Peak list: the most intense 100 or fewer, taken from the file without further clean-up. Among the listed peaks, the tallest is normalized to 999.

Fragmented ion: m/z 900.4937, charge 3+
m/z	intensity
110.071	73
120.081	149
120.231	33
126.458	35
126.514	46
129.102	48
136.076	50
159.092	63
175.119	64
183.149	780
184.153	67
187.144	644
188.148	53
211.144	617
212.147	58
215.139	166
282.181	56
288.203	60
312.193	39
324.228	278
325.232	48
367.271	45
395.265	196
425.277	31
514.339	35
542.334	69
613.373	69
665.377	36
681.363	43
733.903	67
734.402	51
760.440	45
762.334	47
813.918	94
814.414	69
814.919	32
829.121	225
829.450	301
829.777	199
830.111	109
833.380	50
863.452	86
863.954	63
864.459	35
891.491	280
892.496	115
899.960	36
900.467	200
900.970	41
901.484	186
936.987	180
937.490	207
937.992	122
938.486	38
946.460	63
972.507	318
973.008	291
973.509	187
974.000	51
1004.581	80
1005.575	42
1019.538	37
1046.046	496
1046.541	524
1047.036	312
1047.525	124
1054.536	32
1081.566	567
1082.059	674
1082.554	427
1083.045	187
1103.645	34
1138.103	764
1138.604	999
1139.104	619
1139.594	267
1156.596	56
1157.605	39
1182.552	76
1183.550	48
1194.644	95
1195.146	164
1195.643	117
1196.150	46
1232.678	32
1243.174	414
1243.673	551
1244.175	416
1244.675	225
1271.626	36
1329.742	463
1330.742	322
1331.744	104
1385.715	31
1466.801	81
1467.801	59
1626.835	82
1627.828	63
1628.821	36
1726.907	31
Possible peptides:
- TIPILAFAFVC[+57.0215]HPEVLPIYTELR (secure, 99%)
PTMs: carbamidomethylation on C11
Formula: C129H199N29O32S
Calculated monoisotopic mass: 2698.4557 Da
Error: +1.3 ppm
Cleavages seen: 18 of 22
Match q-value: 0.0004
Precursor neutral mass: 2698.459 Da
Cleavage: one end was not made by the enzyme
Order not fixed by the main ion series: T1-I2, P17-I18, Y19-E21
Peaks accounted for: 1138.60 (y19^2+i), 183.15 (IP-CO internal), 1138.10 (y19^2), 1082.06 (y18^2+i), 187.14 (a2), 1139.10 (y19^2+2i), 211.14 (IP internal), 1081.57 (y18^2), 1243.67 (y21^2+i), 1046.54 (y17^2+i), 1046.05 (y17^2), 1329.74 (y11), 1082.55 (y18^2+2i), 1244.18 (y21^2+2i), 1243.17 (y21^2), 1330.74 (y11+i), 972.51 (y16^2), 1047.04 (y17^2+2i), 829.45 (y21^3+i), 973.01 (y16^2+i), 891.49 (y7), 324.23 (IPI internal), 1244.68 (y21^2+3i), 829.12 (y21^3), 937.49 (y15^2+i), 829.78 (y21^3+2i), 395.27 (PILA internal), 973.51 (y16^2+2i), 936.99 (y15^2), 215.14 (b2), 1195.15 (y20^2+i), 120.08 (F immonium), 937.99 (y15^2+2i), 1195.64 (y20^2+2i), 892.50 (y7+i), 830.11 (y21^3+3i), 1331.74 (y11+2i), 1194.64 (y20^2), 813.92 (y13^2), 863.45 (y14^2), 1626.84 (y13), 1466.80 (y12), 1004.58 (y8), 110.07 (H immonium), 814.41 (y13^2+i), 542.33 (PILAF internal), 613.37 (PILAFA internal), 184.15 (IP-CO internal+i), 733.90 (y12^2), 175.12 (y1), 863.95 (y14^2+i), 1627.83 (y13+i), 288.20 (y2), 1467.80 (y12+i), 212.15 (IP internal+i), 188.15 (a2+i), 734.40 (y12^2+i), 136.08 (Y immonium), 325.23 (IPI internal+i), 1196.15 (y20^2+3i), 681.36 (y5), 312.19 (b3), 938.49 (y15^2+3i), 665.38 (y11^2), 1628.82 (y13+2i), 864.46 (y14^2+2i), 1103.65 (y9), 1232.68 (y10), 814.92 (y13^2+2i), 425.28 (b4)

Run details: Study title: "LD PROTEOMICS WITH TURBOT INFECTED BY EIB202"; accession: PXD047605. Sample from Scophthalmus maximus. Conditions of this sample: material: liver lipid droplets; time: 48 hours post-injection; treatment: PBS injection (control). The proteins were cleaved with trypsin. Instrument: Q Exactive HF, HCD.